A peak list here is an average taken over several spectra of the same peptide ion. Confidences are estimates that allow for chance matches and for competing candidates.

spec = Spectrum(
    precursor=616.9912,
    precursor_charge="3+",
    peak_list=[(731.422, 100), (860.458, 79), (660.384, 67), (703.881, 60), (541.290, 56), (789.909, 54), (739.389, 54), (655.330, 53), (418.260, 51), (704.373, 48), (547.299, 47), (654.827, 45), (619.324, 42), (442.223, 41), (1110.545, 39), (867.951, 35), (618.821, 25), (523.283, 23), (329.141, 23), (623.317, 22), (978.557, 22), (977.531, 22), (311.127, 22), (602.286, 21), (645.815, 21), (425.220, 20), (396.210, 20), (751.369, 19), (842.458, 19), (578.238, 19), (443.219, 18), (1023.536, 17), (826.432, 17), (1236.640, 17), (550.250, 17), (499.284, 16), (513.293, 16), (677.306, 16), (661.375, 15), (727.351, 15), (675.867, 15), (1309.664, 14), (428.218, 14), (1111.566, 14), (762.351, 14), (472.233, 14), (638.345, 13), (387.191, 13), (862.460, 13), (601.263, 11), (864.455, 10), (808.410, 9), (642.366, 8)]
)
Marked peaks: 311.127 = b4-H2O | 329.141 = b4 | 418.260 = y4 | 442.223 = b5 | 443.219 = b5 iso1 | 513.293 = a6 | 523.283 = b6-H2O | 541.290 = b6 | 547.299 = y5 | 578.238 = internal-PTSYE | 638.345 = b7 | 642.366 = y6-H2O | 645.815 = y12-H2O(2+) | 654.827 = y12(2+) | 655.330 = y12(2+) iso1 | 660.384 = y6 | 704.373 = y13(2+) | 731.422 = y7 | 739.389 = b8 | 808.410 = b9-H2O | 826.432 = b9 | 842.458 = y8-H2O | 860.458 = y8 | 1023.536 = y9 | 1110.545 = y10 | 1111.566 = y10 iso1
Proposed sequence: EAGAIVPTSYEALESAIK, 0.99
Modified residues: none | Cleavages seen: 11 of 17 | Residues the ladder does not order: E1-A4, S15-K18

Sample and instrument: Species sampled: Zea mays. The method of fragmentation was CID.